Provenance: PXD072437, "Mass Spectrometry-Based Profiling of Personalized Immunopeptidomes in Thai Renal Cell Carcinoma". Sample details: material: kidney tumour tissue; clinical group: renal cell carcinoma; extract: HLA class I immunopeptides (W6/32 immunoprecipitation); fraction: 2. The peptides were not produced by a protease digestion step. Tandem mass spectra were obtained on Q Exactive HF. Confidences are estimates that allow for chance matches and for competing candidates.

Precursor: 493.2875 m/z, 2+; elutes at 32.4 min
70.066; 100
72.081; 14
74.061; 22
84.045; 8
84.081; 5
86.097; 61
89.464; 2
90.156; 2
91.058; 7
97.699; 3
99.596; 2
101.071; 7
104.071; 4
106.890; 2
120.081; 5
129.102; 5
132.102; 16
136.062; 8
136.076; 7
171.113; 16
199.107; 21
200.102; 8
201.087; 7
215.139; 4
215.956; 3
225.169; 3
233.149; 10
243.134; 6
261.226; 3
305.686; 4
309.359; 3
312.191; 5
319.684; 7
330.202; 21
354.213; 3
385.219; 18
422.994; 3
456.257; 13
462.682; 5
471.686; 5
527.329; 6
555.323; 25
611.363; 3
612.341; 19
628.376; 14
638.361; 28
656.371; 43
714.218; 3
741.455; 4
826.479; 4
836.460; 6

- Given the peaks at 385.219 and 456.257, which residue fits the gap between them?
  For a gap of 71.038, the match is alanine (A), with residue mass 71.037.

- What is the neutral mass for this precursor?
  984.560 Da, obtained as 2 × (m/z − 1.00728).

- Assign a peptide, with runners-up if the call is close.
  RIDAVTPTL (confidence 99%)

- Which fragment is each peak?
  {"70.066": "immonium P", "72.081": "immonium V", "74.061": "immonium T", "86.097": "immonium L/I", "132.102": "y1", "171.113": "int. AV", "199.107": "int. TP", "215.139": "y2-H2O", "233.149": "y2", "312.191": "y3-H2O", "319.684": "b6-H2O++", "330.202": "y3", "385.219": "b3", "456.257": "b4", "527.329": "a5", "555.323": "b5", "628.376": "a6", "638.361": "b6-H2O", "656.371": "b6", "836.460": "b8-H2O"}

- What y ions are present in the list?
  y1, y2 and y3.

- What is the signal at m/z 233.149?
  The identity of the m/z 233.149 peak is y2: the last 2 residues (TL), charge 1+.

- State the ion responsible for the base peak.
  Assignment for m/z 70.066: immonium P, i.e. the immonium ion of proline.

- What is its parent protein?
  Metal transporter CNNM2 (CNNM2, Q9H8M5), residues 767 to 775.